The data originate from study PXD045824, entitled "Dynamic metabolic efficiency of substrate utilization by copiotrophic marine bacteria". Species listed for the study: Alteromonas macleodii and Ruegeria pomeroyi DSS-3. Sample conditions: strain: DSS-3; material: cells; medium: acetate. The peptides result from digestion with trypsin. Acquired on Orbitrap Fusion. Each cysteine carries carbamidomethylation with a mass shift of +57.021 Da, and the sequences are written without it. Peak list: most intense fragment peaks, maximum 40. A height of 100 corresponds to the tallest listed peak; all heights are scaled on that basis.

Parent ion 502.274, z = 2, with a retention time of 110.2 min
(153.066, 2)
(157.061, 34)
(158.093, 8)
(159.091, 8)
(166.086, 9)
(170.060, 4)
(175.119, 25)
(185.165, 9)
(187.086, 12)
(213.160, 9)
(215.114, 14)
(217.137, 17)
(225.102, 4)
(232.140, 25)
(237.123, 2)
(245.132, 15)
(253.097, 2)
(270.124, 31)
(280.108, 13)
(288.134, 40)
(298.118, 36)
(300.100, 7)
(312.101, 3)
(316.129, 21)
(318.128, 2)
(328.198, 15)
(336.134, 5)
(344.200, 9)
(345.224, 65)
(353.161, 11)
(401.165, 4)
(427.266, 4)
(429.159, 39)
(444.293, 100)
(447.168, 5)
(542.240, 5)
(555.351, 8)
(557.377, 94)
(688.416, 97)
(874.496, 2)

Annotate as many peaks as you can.
158.093 y1-NH3, 159.091 imm. W, 175.119 y1, 185.165 int(LV-CO), 213.160 int(LV), 215.114 y2-NH3, 217.137 int(ML-CO), 232.140 y2, 245.132 int(ML), 288.134 a2, 298.118 b2-H2O, 316.129 b2, 318.128 int(WM), 328.198 y3-NH3, 344.200 int(MLV), 345.224 y3, 427.266 y4-NH3, 429.159 b3-H2O, 444.293 y4, 447.168 b3, 542.240 b4-H2O, 557.377 y5, 688.416 y6, 874.496 y7

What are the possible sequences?
EWMLVLGR - 99%

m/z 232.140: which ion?
The identity of the m/z 232.140 peak is y2: the last 2 residues (GR), charge 1+.